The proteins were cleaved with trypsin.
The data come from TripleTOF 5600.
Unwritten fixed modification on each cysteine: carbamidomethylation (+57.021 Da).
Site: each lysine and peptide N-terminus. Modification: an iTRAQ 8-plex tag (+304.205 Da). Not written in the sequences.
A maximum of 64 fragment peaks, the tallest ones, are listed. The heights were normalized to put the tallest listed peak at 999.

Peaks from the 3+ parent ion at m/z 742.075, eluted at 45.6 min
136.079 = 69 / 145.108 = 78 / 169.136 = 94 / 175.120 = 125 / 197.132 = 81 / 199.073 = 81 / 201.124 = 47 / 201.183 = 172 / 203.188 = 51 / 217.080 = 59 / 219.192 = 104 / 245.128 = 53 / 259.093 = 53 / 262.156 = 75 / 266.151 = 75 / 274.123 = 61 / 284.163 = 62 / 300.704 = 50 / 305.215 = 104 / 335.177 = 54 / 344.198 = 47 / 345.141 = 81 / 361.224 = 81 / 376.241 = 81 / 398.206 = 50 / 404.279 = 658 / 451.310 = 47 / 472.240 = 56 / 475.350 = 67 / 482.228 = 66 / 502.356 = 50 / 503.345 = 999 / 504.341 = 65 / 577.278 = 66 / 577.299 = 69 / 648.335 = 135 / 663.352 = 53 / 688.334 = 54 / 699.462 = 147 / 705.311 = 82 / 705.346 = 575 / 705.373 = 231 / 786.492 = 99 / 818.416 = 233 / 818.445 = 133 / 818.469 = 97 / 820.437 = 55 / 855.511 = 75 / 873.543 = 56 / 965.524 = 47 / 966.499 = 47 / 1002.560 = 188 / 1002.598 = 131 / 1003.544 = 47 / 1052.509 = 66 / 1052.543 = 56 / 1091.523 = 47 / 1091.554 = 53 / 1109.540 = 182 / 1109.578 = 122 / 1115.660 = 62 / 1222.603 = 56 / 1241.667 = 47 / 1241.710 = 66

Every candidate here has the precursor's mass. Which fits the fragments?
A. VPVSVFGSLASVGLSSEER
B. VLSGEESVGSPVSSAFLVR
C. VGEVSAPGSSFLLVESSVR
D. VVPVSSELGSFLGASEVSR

VVPVSSELGSFLGASEVSR, choice D. b and y ion matches: 3 for A, 2 for B, 4 for C and 16 for D.

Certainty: near certain, 99%
Ion assignments:
* 503.345 = b2
* 404.279 = b1
* 705.346 = y7
* 1002.560 = b7
* 1109.540 = y11
* 699.462 = b4
* 648.335 = y6
* 818.445 = y8
* 175.120 = y1
* 305.215 = intact tag
* 786.492 = b5
* 361.224 = y3
* 199.073 = int. SE-18
* 345.141 = int. GASE
* 266.151 = int. PVS-18
* 855.511 = b6-18
* 577.299 = y5
* 475.350 = a2
* 1241.710 = b10-18
* 284.163 = int. PVS
* 1115.660 = b8
* 217.080 = int. SE
* 1052.543 = y10
* 873.543 = b6
* 688.334 = y7-17
* 245.128 = y2-17
* 1091.554 = y11-18
* 965.524 = y9
* 344.198 = y3-17